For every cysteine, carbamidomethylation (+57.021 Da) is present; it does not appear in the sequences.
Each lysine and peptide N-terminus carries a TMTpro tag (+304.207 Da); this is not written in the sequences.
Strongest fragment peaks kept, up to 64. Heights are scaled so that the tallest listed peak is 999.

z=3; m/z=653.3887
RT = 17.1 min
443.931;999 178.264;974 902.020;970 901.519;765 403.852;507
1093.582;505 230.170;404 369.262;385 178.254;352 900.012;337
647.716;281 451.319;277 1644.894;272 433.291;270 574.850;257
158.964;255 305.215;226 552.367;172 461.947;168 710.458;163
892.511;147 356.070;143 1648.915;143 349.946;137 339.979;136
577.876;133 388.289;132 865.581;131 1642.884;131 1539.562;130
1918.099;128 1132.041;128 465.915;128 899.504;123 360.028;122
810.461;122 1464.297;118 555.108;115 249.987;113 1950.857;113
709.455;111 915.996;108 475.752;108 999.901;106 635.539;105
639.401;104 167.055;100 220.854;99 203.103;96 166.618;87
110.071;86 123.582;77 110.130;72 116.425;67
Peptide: KQPGEGNSTK
Reliability: confident, 99%
Modified residues: only the fixed ones | Theoretical neutral mass: 1957.1414 Da | Error: +1.5 ppm | Cleavages seen: 6 of 9 | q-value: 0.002 | From protein: A-kinase anchor protein 7 isoform alpha (Akap7, O55074) | Protein positions: 56-65 | Protein's organism: Mus musculus | Precursor neutral mass: 1957.144 Da
Labelled peaks: 305.215 (cleaved tag) | 369.262 (b1++) | 433.291 (b2++) | 451.319 (y1) | 552.367 (y2) | 574.850 (b5++) | 639.401 (y3) | 647.716 (prec-NH3+++) | 810.461 (y5) | 865.581 (b2) | 1093.582 (y8)

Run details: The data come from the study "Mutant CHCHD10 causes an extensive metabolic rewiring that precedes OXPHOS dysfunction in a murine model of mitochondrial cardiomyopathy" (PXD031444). Sample origin: Mus musculus. The protease used was trypsin. Instrument used: Orbitrap Fusion Lumos. Fragmentation used: HCD.